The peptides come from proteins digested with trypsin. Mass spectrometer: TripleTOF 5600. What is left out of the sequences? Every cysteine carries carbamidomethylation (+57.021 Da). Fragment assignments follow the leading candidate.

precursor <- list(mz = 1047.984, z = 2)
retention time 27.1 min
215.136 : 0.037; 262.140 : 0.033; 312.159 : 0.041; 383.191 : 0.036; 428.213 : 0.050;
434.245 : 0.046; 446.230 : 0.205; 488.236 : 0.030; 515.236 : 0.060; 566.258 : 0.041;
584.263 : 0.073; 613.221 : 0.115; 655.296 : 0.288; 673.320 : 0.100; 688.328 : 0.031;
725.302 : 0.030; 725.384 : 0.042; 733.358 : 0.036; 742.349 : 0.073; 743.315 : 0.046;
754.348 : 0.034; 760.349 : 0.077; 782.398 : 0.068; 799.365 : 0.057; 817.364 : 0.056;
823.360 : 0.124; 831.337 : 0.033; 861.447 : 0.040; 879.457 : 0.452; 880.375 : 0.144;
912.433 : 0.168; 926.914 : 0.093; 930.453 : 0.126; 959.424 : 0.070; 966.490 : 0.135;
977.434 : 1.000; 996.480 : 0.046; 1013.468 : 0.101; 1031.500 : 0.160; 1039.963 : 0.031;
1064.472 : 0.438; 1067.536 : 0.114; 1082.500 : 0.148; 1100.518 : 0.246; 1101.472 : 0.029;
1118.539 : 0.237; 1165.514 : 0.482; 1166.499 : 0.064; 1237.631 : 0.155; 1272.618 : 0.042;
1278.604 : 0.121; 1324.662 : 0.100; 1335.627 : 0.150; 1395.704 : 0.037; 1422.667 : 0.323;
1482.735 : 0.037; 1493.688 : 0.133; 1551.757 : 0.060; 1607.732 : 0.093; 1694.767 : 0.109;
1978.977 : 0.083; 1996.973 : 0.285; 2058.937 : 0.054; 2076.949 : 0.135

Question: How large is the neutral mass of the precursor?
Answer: 2093.953 Da, calculated as (m/z − 1.00728) × 2.

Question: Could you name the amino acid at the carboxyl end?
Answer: K, lysine.

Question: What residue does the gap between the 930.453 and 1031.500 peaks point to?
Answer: For a gap of 101.047, the match is threonine (T), with residue mass 101.048.

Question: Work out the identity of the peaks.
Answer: [(262.140, "y2"), (446.230, "y4"), (613.221, "y5"), (823.360, "y7"), (880.375, "y8"), (977.434, "y9"), (1064.472, "y10"), (1165.514, "y11"), (1278.604, "y12"), (1335.627, "y13"), (1422.667, "y14"), (1493.688, "y15"), (1607.732, "y16"), (1694.767, "y17"), (926.914, "y19^2"), (488.236, "b5"), (673.320, "b7"), (760.349, "b8"), (817.364, "b9"), (930.453, "b10"), (1031.500, "b11"), (1118.539, "b12"), (1272.618, "b14"), (1482.735, "b16"), (428.213, "y4-H2O"), (515.236, "y5-H3PO4"), (725.384, "y7-H3PO4"), (782.398, "y8-H3PO4"), (879.457, "y9-H3PO4"), (959.424, "y9-H2O"), (966.490, "y10-H3PO4"), (1067.536, "y11-H3PO4"), (1237.631, "y13-H3PO4"), (1324.662, "y14-H3PO4"), (1395.704, "y15-H3PO4"), (312.159, "b3-H2O"), (383.191, "b4-H2O"), (584.263, "b6-H2O"), (655.296, "b7-H2O"), (742.349, "b8-H2O"), (743.315, "b8-NH3"), (799.365, "b9-H2O"), (912.433, "b10-H2O"), (1100.518, "b12-H2O"), (1551.757, "b17-H3PO4"), (215.136, "a2")]

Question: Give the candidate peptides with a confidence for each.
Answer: EISASNASGLTSPGPLS(ph)PSDK (confidence 98%)

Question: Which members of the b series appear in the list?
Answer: b5, b7, b8, b9, b10, b11, b12, b14 and b16.

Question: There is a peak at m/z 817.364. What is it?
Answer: m/z 817.364 represents b9, namely the first 9 residues (EISASNASG), charge 1+.

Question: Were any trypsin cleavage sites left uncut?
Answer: Missed cleavages: none.